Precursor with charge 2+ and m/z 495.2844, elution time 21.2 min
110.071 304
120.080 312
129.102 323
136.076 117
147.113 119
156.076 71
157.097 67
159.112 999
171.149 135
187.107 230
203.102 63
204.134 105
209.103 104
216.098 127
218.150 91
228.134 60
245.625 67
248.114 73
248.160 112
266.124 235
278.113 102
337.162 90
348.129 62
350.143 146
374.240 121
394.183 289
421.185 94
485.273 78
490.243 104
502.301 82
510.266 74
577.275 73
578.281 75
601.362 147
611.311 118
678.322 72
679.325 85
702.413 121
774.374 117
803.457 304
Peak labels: 159.11: a2 | 129.10: y1-H2O | 803.46: y8 | 187.11: b2 | 601.36: y6 | 374.24: y4 | 702.41: y7 | 147.11: y1 | 204.13: y2 | 502.30: y5 | 485.27: y5-NH3 | 228.13: int GLG
Possible identities:
  SVTTVQGLGK, 99%
PTMs: none | Elemental formula: C42H76N12O15 | Calculated monoisotopic mass: 988.5553 Da | Precursor error: -1.1 ppm | Intensity explained: 44% | Observed mass: 988.554 Da

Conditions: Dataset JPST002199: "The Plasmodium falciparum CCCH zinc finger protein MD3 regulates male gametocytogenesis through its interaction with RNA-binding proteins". The sample: organism: Plasmodium falciparum. Digestion of the proteins employed trypsin. How were the ions fragmented? By HCD.